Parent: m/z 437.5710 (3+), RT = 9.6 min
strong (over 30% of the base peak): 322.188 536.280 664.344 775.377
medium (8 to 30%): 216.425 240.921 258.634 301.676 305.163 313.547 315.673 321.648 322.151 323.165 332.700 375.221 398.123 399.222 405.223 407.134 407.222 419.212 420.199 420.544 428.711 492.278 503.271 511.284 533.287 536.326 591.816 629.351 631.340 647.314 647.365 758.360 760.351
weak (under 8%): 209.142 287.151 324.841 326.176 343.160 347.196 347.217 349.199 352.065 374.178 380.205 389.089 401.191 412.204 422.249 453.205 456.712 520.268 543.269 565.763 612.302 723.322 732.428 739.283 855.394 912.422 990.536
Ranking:
  KVHGPQQVDFR (99%)
Chemical formula: C58H91N19O16 | Explained intensity: 44% | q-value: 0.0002
Peak identities: 322.19 = y2, 536.28 = y4, 664.34 = y5, 775.38 = y6-NH3, 647.31 = y5-NH3, 315.67 = b6-NH3++, 629.35 = b6-H2O, 420.20 = internal-HGPQ, 305.16 = y2-NH3, 591.82 = y10++, 647.37 = b6, 405.22 = b4-NH3, 343.16 = internal-QVD, 347.22 = b3-H2O, 422.25 = b4

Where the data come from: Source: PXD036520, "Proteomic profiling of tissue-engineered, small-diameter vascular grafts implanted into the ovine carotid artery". The material is from Ovis aries. For digestion, trypsin was used. Instrument = timsTOF Pro.